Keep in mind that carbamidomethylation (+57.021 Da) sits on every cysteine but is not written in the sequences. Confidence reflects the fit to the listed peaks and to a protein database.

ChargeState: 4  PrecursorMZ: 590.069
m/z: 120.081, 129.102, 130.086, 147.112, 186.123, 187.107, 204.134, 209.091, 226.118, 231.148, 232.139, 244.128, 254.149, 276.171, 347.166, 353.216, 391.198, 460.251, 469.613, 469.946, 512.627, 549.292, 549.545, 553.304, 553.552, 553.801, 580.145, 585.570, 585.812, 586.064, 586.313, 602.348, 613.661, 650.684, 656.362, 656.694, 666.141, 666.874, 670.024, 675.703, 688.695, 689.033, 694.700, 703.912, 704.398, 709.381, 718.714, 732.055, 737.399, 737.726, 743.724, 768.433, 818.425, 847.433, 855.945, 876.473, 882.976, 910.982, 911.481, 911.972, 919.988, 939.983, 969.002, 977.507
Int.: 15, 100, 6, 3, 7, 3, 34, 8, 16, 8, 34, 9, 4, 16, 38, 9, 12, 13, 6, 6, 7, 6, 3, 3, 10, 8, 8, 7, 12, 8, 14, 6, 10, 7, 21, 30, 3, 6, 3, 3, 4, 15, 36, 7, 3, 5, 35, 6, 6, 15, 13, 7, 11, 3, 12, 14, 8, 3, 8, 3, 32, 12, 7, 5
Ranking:
- FKDKSSEEAVREVHRLIEGK (99%)
Calculated mass: 2356.2499 Da | Protein match: Tubulin polymerization-promoting protein (TPPP, O94811) | Position in protein: 128-147
Labelled peaks: 120.081 = F immonium | 129.102 = y1-H2O | 130.086 = y1-NH3 | 147.112 = y1 | 186.123 = y2-H2O | 187.107 = y2-NH3 | 204.134 = y2 | 244.128 = KD internal | 276.171 = b2 | 391.198 = b3 | 469.613 = y12^3 | 469.946 = y12^3 isotope | 512.627 = y13^3 | 553.304 = y19^4 | 585.570 = precursor-H2O^4 | 585.812 = precursor-NH3^4 | 586.064 = precursor-NH3^4 isotope | 586.313 = precursor-NH3^4 2nd isotope | 613.661 = y16^3 | 656.362 = y17^3 | 656.694 = y17^3 isotope | 675.703 = b17^3 | 694.700 = y18^3 | 703.912 = y12^2 | 718.714 = b18^3 | 737.399 = y19^3 | 737.726 = b19^3 | 768.433 = y13^2 | 876.473 = y15^2 | 910.982 = y16-H2O^2 | 911.481 = y16-NH3^2 | 919.988 = y16^2

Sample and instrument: The sample derives from Homo sapiens. Digested with trypsin. These are HCD spectra.